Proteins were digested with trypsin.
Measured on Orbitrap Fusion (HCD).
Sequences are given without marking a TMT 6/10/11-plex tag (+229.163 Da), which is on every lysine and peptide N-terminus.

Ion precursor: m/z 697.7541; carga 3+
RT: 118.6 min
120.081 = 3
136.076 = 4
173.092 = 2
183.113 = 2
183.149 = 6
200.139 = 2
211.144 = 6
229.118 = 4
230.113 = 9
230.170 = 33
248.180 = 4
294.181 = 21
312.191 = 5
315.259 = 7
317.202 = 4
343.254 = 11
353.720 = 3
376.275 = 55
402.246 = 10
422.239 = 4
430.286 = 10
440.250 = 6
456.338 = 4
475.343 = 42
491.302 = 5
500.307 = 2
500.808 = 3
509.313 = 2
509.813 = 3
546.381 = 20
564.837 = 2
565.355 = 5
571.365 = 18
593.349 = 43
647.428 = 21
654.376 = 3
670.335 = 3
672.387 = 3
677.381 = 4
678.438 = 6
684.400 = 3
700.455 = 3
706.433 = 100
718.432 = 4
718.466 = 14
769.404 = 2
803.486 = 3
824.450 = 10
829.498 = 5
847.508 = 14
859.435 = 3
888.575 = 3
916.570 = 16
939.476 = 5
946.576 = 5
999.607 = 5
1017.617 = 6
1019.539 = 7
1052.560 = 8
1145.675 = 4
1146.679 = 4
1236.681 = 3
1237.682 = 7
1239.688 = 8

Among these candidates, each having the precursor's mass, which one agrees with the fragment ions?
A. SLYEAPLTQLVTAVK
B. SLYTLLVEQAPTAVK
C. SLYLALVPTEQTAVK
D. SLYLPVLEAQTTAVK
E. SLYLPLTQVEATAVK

Candidate E, SLYLPLTQVEATAVK.

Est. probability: 0.99
Annotated peaks: imm Y at 136.08, int(AT) at 173.09, int(LP-CO) at 183.15, int(LP) at 211.14, int(VE) at 229.12, int(TQ) at 230.11, intact tag at 230.17, int(PLT-H2O) at 294.18, int(PLT) at 312.19, b1 at 317.20, y1 at 376.28, b2 at 430.29, int(PLTQ) at 440.25, y2 at 475.34, y12+++ at 500.31, y3 at 546.38, a3 at 565.36, b3 at 593.35, y4 at 647.43, a4 at 678.44, y5-H2O at 700.46, b4 at 706.43, y5 at 718.47, b5 at 803.49, y6-H2O at 829.50, y6 at 847.51, a6 at 888.58, b6 at 916.57, y7 at 946.58, b7-H2O at 999.61, b7 at 1017.62, b8 at 1145.68, b8 isotope at 1146.68